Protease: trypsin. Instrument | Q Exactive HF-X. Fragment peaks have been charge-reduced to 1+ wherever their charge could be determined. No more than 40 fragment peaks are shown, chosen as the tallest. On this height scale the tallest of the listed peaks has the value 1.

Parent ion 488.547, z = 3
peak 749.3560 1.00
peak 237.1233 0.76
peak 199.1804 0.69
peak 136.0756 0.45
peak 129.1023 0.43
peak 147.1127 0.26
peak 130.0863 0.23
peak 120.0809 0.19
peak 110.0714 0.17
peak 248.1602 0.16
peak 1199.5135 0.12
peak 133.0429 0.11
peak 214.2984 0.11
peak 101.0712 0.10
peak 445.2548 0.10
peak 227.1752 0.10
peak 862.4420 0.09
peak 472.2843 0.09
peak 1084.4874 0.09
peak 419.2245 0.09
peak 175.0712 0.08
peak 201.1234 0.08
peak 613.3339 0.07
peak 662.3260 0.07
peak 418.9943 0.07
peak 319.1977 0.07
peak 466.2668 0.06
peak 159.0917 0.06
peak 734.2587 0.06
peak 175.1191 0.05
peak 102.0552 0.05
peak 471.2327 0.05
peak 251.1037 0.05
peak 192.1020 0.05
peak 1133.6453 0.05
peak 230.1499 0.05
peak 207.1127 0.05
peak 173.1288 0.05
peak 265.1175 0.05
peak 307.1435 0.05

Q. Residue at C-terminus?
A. Lysine, symbol K.

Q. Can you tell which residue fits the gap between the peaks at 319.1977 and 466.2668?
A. Taking the difference yields 147.0691, in agreement with phenylalanine (F), residue mass 147.0684.

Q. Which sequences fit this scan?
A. TYDSSC[Carbamidomethyl]HFFATK
Probability: 99%

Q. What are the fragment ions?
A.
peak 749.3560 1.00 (?)
peak 237.1233 0.76 (a(2))
peak 199.1804 0.69 (?)
peak 136.0756 0.45 (imm. Y)
peak 129.1023 0.43 (y(1)-H2O)
peak 147.1127 0.26 (y(1))
peak 130.0863 0.23 (y(1)-NH3)
peak 120.0809 0.19 (imm. F)
peak 110.0714 0.17 (imm. H)
peak 248.1602 0.16 (y(2))
peak 1199.5135 0.12 (y(10))
peak 133.0429 0.11 (imm. C(cam))
peak 214.2984 0.11 (?)
peak 101.0712 0.10 (?)
peak 445.2548 0.10 (?)
peak 227.1752 0.10 (?)
peak 862.4420 0.09 (?)
peak 472.2843 0.09 (?)
peak 1084.4874 0.09 (y(9))
peak 419.2245 0.09 (?)
peak 175.0712 0.08 (int. SS)
peak 201.1234 0.08 (?)
peak 613.3339 0.07 (y(5))
peak 662.3260 0.07 (?)
peak 418.9943 0.07 (?)
peak 319.1977 0.07 (y(3))
peak 466.2668 0.06 (y(4))
peak 159.0917 0.06 (?)
peak 734.2587 0.06 (?)
peak 175.1191 0.05 (?)
peak 102.0552 0.05 (?)
peak 471.2327 0.05 (?)
peak 251.1037 0.05 (?)
peak 192.1020 0.05 (?)
peak 1133.6453 0.05 (?)
peak 230.1499 0.05 (y(2)-H2O)
peak 207.1127 0.05 (?)
peak 173.1288 0.05 (?)
peak 265.1175 0.05 (b(2))
peak 307.1435 0.05 (?)